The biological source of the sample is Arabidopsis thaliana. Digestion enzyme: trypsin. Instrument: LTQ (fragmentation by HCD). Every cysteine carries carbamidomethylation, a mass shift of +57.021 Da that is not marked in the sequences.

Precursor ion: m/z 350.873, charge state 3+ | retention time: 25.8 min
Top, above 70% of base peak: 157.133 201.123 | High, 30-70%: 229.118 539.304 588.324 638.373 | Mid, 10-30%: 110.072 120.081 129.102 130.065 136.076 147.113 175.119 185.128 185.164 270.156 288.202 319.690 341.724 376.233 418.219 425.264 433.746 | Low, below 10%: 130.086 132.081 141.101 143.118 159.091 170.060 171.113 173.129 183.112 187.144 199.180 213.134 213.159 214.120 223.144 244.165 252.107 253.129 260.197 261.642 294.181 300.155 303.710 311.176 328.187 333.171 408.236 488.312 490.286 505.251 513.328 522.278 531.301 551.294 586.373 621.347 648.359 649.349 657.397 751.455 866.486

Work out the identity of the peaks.
  175.119 y1 +R
  288.202 y2 +L
  638.373 y5 +HNV
  319.690 y5++
  751.455 y6 +I
  376.233 y6++
  866.486 y7 +D
  433.746 y7++
  490.286 y8++ +L
  185.128 b2 +AL
  300.155 b3 +D
  621.347 y5-NH3
  311.176 y5-NH3++
  157.133 a2
  110.072 H immonium

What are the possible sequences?
ALDIHNVLR - 0.99

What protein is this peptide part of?
Disease resistance protein RFL1 (RFL1, Q8L3R3), residues 248 to 256 (not unique: other genes encoding it, 3).

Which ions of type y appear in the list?
y1, y2, y5, y6, y7 and y8.